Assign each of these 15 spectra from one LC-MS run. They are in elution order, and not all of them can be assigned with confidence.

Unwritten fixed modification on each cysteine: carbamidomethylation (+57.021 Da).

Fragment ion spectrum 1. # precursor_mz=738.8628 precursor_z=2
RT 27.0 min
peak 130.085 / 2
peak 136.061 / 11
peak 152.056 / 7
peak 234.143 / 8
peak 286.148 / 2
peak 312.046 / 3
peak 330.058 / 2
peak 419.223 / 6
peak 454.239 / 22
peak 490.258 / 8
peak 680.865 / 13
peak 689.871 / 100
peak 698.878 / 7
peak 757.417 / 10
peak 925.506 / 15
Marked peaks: 130.085 = y1-17, 234.143 = y2, 286.148 = b2, 419.223 = y4, 454.239 = b4-98, 490.258 = y5, 689.871 = p-98^2, 757.417 = y8, 925.506 = y10
Leading candidate: REVS[+79.9663]PAPAVAGQSK, 90%

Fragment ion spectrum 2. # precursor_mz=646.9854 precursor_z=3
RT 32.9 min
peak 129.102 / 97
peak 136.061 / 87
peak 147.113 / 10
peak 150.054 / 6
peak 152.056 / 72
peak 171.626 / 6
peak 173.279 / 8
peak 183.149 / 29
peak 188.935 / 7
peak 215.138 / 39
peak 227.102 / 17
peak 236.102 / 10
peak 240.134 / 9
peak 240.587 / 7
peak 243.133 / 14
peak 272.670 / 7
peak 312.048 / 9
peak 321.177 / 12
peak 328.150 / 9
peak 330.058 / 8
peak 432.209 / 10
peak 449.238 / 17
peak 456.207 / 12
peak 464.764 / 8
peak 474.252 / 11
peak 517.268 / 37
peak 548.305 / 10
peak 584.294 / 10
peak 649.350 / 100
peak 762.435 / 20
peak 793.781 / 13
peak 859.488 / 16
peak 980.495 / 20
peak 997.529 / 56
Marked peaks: 129.102 = y1-18, 147.113 = y1, 215.138 = a2, 243.133 = b2, 321.177 = y3, 328.150 = int. PET, 432.209 = y4-17, 449.238 = y4, 456.207 = int. PETQ, 464.764 = y9-98^2, 548.305 = y5, 649.350 = y6, 762.435 = y7, 859.488 = y8
Leading candidate: LEKPETQSS[+79.9663]PITVQSSK, 65% or LEKPETQS[+79.9663]SPITVQSSK, 25% or LEKPET[+79.9663]QSSPITVQSSK, 10%

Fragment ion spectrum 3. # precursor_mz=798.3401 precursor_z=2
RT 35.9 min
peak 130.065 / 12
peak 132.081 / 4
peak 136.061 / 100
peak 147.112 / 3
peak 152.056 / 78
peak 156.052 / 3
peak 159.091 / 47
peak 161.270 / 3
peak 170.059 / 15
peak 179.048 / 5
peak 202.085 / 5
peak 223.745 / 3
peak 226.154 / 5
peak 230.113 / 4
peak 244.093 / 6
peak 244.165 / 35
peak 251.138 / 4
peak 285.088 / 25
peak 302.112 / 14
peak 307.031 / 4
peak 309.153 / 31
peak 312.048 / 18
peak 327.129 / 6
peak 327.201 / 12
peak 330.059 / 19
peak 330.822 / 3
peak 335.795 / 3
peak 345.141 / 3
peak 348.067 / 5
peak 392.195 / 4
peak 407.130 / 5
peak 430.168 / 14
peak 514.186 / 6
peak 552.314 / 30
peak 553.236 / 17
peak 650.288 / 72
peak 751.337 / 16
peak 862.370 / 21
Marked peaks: 147.112 = y1, 159.091 = immonium W, 226.154 = y2-18, 230.113 = int. QT, 244.093 = int. DQ, 244.165 = y2, 302.112 = b2, 327.129 = int. DQT-18, 327.201 = y3-98, 345.141 = int. DQT, 407.130 = int. PGAT[+79.9663], 430.168 = b3, 514.186 = b4-17, 552.314 = y6-98, 553.236 = y5, 650.288 = y6, 751.337 = y7, 862.370 = y8-17
Leading candidate: WDQTADQTPGAT[+79.9663]PK, 99%

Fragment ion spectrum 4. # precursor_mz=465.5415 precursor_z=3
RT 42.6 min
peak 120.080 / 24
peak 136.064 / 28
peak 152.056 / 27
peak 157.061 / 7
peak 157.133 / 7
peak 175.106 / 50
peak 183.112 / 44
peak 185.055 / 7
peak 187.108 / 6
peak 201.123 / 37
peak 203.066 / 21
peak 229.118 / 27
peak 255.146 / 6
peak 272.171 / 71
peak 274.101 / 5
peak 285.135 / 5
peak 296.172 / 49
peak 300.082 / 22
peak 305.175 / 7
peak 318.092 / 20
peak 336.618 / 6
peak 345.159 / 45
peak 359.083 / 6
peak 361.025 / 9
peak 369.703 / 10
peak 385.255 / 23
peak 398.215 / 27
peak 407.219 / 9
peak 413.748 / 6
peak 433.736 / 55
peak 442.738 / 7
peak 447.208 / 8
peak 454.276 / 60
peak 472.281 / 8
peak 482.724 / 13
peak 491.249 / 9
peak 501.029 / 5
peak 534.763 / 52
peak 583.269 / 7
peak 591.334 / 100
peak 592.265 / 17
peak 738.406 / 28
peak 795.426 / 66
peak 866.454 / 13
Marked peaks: 120.080 = immonium F, 185.055 = int. DS-18, 201.123 = a2, 203.066 = int. DS, 229.118 = b2, 255.146 = y2-17, 272.171 = y2, 274.101 = int. SDA, 285.135 = int. FH, 296.172 = y5-98^2, 300.082 = int. DSD-18, 318.092 = int. DSD, 345.159 = y5^2, 369.703 = y6-98^2, 385.255 = y3, 398.215 = y7-98^2, 433.736 = y8-98^2, 447.208 = y7^2, 454.276 = y4-98, 482.724 = y8^2, 491.249 = y9-98^2, 534.763 = y10-98^2, 591.334 = y5-98, 738.406 = y6-98, 795.426 = y7-98, 866.454 = y8-98
Leading candidate: LDSDAGFHS[+79.9663]LPR, 99%

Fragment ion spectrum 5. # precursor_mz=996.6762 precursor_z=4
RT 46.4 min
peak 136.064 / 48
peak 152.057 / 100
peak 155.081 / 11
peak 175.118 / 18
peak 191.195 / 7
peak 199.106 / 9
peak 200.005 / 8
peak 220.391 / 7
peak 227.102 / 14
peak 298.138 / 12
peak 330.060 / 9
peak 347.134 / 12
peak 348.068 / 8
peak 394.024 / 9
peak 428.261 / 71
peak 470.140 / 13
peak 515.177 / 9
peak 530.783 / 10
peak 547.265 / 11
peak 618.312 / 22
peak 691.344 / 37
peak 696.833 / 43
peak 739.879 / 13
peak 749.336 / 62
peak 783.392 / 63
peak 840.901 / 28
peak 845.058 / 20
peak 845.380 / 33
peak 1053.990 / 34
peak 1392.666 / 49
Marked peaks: 175.118 = y1, 298.138 = int. PEA, 347.134 = b4-18, 428.261 = y4, 618.312 = y12^2, 739.879 = y15^2, 783.392 = y16^2, 840.901 = y17^2, 845.380 = y24^3, 1053.990 = y21-98^2
Leading candidate: GGSYVFQSDEGPEPEAEES[+79.9663]DLDSGSVHSASGRPDGPVR, 50% or another sequence or form, 50%

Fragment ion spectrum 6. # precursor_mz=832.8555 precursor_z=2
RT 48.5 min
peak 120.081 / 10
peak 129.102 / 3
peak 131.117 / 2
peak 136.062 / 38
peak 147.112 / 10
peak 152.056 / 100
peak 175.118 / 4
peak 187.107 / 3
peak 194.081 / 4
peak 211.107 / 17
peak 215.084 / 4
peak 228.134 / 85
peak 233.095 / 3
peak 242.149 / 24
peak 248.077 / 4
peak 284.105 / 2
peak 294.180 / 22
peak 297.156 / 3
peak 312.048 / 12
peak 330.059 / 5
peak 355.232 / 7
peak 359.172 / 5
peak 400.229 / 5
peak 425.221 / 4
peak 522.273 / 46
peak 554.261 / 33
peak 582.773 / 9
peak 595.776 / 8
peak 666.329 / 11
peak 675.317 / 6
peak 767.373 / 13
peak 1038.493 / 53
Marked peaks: 120.081 = immonium F, 129.102 = y1-18, 147.112 = y1, 211.107 = b2-17, 215.084 = int. MT-18, 228.134 = b2, 233.095 = int. MT, 294.180 = y2, 359.172 = b3, 425.221 = y3, 522.273 = y4, 554.261 = y11-98^2, 666.329 = y6, 767.373 = y7, 1038.493 = y10
Leading candidate: VQMTS[+79.9663]PSSTGSPMFK, 98%

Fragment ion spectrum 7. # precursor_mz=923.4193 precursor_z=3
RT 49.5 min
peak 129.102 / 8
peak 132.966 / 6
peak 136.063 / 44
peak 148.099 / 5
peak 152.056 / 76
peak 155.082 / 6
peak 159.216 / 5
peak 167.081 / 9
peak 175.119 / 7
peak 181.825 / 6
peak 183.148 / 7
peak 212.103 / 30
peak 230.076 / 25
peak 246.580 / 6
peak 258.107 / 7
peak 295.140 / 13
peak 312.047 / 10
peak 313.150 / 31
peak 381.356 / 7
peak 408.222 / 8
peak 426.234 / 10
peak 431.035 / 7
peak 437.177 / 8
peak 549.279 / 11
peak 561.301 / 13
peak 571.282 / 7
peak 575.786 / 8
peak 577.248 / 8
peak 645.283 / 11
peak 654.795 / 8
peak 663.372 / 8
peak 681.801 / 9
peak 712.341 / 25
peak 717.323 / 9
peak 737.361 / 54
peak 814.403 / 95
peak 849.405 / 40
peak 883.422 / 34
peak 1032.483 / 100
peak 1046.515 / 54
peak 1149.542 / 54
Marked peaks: 175.119 = y1, 183.148 = a2, 212.103 = int. GPG, 295.140 = int. PNT-18, 313.150 = int. PNT, 408.222 = b4-18, 426.234 = b4, 549.279 = y5, 571.282 = b5-18, 712.341 = y6, 737.361 = y15^2, 814.403 = y17^2, 849.405 = y7, 1149.542 = y11
Leading candidate: LPNTYPNSSS[+79.9663]PGPGGLGGSVHYATMAR, 55% or LPNTYPNSS[+79.9663]SPGPGGLGGSVHYATMAR, 15% or LPNTYPNS[+79.9663]SSPGPGGLGGSVHYATMAR, 15% or another sequence or form, 15%

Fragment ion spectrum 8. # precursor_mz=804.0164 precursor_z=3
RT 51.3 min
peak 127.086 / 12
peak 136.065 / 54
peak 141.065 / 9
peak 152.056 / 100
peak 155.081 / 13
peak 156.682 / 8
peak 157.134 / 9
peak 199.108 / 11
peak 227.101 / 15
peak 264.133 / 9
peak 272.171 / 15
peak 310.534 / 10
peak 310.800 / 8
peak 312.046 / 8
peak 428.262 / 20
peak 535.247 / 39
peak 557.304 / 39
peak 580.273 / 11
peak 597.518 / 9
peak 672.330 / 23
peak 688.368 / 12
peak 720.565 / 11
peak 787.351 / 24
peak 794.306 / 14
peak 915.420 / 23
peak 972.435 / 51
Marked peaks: 428.262 = y4, 535.247 = y11^2, 557.304 = y5, 672.330 = y6, 787.351 = y7, 915.420 = y9, 972.435 = y10
Leading candidate: VYFQS[+79.9663]PPGAAGEGPGGADDEGPVR, 80% or VY[+79.9663]FQSPPGAAGEGPGGADDEGPVR, 10%

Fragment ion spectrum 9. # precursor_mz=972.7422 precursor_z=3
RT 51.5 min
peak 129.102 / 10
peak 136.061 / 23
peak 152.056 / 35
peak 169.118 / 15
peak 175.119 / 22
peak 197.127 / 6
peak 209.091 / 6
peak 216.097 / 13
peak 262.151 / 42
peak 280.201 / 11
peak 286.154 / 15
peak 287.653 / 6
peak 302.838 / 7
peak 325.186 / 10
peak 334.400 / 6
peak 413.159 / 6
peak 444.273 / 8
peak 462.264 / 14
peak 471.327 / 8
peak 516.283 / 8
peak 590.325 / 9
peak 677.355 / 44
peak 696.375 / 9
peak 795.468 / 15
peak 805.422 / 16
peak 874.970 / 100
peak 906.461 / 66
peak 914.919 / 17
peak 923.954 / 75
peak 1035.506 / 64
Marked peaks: 175.119 = y1, 216.097 = b2, 262.151 = y2, 462.264 = y4, 590.325 = y5, 677.355 = y6, 805.422 = y7, 906.461 = y8, 1035.506 = y9
Leading candidate: SQS[+79.9663]SEGVSSLSSS[+79.9663]PSNSLETQSQSLSR, 10% or SQSS[+79.9663]EGVSSLSSS[+79.9663]PSNSLETQSQSLSR, 5% or SQSSEGVS[+79.9663]SLSSS[+79.9663]PSNSLETQSQSLSR, 5% or SQSSEGVSSLSSS[+79.9663]PSNS[+79.9663]LETQSQSLSR, 5% or another sequence or form, 75%

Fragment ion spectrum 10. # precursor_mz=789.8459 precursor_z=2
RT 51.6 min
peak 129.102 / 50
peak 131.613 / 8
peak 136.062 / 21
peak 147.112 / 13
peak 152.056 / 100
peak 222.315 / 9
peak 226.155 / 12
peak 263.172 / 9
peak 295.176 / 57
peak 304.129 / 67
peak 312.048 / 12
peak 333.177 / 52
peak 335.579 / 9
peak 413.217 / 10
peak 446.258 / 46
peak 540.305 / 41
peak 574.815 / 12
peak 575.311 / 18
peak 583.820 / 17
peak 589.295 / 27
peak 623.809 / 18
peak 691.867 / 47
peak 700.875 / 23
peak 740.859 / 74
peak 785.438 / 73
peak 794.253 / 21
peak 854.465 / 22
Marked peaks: 129.102 = y1-18, 147.112 = y1, 226.155 = int. PK, 304.129 = b3-98, 333.177 = y3, 446.258 = y4, 540.305 = y10-98^2, 575.311 = y5, 589.295 = y10^2, 623.809 = y11-98^2, 740.859 = p-98^2, 785.438 = y7, 794.253 = b6, 854.465 = y8-98
Leading candidate: SFS[+79.9663]PKS[+79.9663]PLELGEK, 90% or S[+79.9663]FSPKS[+79.9663]PLELGEK, 10%

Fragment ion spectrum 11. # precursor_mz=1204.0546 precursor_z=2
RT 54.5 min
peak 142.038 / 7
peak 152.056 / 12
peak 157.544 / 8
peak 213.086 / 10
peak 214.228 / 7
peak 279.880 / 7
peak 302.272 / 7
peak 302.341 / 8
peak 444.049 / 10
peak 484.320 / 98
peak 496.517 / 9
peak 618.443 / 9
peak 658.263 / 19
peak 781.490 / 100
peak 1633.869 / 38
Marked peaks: 484.320 = y4, 658.263 = b7-18, 781.490 = y7, 1633.869 = y15-98
Leading candidate: SGTAETEPVEQDS[+79.9663]SQPSLPLVR, 35% or SGTAETEPVEQDSS[+79.9663]QPSLPLVR, 25% or another sequence or form, 40%

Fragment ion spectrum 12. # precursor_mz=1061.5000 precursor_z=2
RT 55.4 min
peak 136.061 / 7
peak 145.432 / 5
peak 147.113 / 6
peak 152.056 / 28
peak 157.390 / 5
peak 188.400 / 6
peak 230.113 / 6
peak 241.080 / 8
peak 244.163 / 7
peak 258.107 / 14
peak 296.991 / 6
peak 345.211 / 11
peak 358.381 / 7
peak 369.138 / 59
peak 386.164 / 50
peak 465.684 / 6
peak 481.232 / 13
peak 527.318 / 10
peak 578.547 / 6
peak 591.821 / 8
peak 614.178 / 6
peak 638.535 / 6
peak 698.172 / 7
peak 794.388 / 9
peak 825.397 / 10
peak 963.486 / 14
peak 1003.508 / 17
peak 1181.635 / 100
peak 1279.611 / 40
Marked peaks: 147.113 = y1, 230.113 = a2, 241.080 = b2-17, 258.107 = b2, 345.211 = y3, 369.138 = b3-17, 386.164 = b3, 527.318 = y5-98, 1181.635 = y11-98, 1279.611 = y11
Leading candidate: QEQINTEPLEDTVLS[+79.9663]PTK, 85% or another sequence or form, 15%

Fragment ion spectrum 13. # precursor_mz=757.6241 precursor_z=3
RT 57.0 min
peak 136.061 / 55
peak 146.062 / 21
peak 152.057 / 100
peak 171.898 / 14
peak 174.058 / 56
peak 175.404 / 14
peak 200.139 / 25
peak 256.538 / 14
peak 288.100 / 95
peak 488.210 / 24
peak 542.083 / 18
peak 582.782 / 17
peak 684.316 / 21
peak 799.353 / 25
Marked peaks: 146.062 = a1, 174.058 = b1, 288.100 = b2, 488.210 = b4, 684.316 = y6, 799.353 = y7
Leading candidate: [+42.0106]-MNISGSSCGS[+79.9663]PNSADTSSDFK, 50% or [+42.0106]-MNISGSSCGSPNS[+79.9663]ADTSSDFK, 10% or [+42.0106]-MNISGSS[+79.9663]CGSPNSADTSSDFK, 10% or [+42.0106]-MNIS[+79.9663]GSSCGSPNSADTSSDFK, 10% or another sequence or form, 20%

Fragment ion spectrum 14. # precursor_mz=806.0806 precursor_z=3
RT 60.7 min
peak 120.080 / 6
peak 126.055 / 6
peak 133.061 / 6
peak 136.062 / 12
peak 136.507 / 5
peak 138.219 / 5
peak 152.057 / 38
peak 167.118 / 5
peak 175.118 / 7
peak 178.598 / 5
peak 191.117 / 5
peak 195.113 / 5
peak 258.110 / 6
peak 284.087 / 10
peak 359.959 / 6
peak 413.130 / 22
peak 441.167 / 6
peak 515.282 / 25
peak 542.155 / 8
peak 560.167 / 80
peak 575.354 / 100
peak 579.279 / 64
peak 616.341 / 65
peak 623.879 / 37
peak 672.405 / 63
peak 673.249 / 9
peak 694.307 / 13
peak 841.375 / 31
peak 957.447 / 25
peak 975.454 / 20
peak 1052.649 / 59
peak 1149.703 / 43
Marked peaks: 167.118 = int. PP-28, 175.118 = y1, 195.113 = int. PP, 575.354 = y11^2, 616.341 = y6, 623.879 = y12^2, 672.405 = y13^2, 975.454 = b10-98, 1052.649 = y10, 1149.703 = y11
Leading candidate: S[+79.9663]PSDPSHVSVPPPPLLLPAATTR, 70% or SPS[+79.9663]DPSHVSVPPPPLLLPAATTR, 5% or SPSDPSHVS[+79.9663]VPPPPLLLPAATTR, 5% or SPSDPS[+79.9663]HVSVPPPPLLLPAATTR, 5%

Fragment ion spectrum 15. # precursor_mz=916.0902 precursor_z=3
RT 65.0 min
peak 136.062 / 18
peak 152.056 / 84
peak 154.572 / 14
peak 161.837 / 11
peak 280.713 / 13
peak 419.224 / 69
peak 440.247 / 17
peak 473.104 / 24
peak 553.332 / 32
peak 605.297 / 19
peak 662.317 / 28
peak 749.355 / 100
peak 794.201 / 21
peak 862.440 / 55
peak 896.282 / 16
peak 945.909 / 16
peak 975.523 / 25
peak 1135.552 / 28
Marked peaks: 419.224 = y4, 440.247 = b5-98, 553.332 = b6-98, 605.297 = y5, 662.317 = y6, 749.355 = y7, 862.440 = y8, 975.523 = y9, 1135.552 = y10
Leading candidate: VASIS[+79.9663]LPTSCASAGTQCLISGWGNTK, 35% or VAS[+79.9663]ISLPTSCASAGTQCLISGWGNTK, 25% or VASISLPTSCAS[+79.9663]AGTQCLISGWGNTK, 10% or VASISLPTS[+79.9663]CASAGTQCLISGWGNTK, 10% or another sequence or form, 20%

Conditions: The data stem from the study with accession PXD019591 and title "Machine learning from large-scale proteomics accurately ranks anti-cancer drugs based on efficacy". Species of origin: Homo sapiens. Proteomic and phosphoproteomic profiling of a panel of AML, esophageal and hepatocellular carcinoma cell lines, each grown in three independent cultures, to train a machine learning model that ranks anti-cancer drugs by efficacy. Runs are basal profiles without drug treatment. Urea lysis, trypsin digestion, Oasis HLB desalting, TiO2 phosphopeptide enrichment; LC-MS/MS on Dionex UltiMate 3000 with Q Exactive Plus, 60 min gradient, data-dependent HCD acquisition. Conditions of this sample: material: cancer cell line. Enzyme: trypsin. The data come from Q Exactive Plus.